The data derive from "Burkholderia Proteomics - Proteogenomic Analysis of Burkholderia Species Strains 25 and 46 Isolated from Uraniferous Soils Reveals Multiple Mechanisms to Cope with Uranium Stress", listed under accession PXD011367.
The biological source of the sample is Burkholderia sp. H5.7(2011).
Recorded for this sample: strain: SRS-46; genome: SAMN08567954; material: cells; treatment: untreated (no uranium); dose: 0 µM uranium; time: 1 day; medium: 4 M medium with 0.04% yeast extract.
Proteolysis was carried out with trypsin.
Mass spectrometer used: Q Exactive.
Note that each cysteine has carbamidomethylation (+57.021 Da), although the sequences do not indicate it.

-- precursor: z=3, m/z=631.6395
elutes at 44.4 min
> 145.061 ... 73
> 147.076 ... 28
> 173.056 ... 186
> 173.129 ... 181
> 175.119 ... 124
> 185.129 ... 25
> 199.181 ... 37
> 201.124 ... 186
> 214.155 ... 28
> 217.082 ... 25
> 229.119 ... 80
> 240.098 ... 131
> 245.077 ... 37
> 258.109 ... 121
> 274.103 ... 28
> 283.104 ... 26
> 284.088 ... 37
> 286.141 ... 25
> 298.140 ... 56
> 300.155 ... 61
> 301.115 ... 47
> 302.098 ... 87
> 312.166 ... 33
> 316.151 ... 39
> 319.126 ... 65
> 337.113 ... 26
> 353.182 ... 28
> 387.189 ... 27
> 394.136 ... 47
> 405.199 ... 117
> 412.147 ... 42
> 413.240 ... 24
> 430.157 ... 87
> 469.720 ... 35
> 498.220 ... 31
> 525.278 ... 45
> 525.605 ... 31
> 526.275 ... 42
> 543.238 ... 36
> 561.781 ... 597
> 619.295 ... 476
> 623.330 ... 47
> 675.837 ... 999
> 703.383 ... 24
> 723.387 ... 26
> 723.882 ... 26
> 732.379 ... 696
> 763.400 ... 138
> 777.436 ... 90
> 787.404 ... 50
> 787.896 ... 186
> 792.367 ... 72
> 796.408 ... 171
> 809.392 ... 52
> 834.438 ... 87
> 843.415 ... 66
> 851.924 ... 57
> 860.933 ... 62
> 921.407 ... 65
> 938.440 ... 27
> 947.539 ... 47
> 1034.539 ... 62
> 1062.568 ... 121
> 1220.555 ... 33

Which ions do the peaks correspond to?
ion	m/z
y1 +R	175.119
y4 +YRE	623.330
y4^2+	312.166
y6 +GE	809.392
y6^2+	405.199
y7 +E	938.440
y7^2+	469.720
y9^2+ +AL	561.781
y10^2+ +D	619.295
y11^2+ +I	675.837
y12^2+ +I	732.379
y13^2+ +Q	796.408
y14^2+ +E	860.933
b2 +GD	173.056
b3 +E	302.098
b4 +Q	430.157
b5 +I	543.238
y6-17	792.367
y7-17	921.407
y10-17	1220.555
y13-18^2+	787.404
y13-17^2+	787.896
y14-18^2+	851.924
b3-18	284.088
b4-18	412.147
a2	145.061
a3	274.103
int AL	185.129
int ID-28	201.124
int DE-28	217.082
int ID	229.119
int EQ-18	240.098
int DE	245.077
int EQ	258.109
int IDA	300.155
int IIDA	413.240

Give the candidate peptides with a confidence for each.
GDEQIIDALEGEYRER 0.99

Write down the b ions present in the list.
b2, b3, b4 and b5.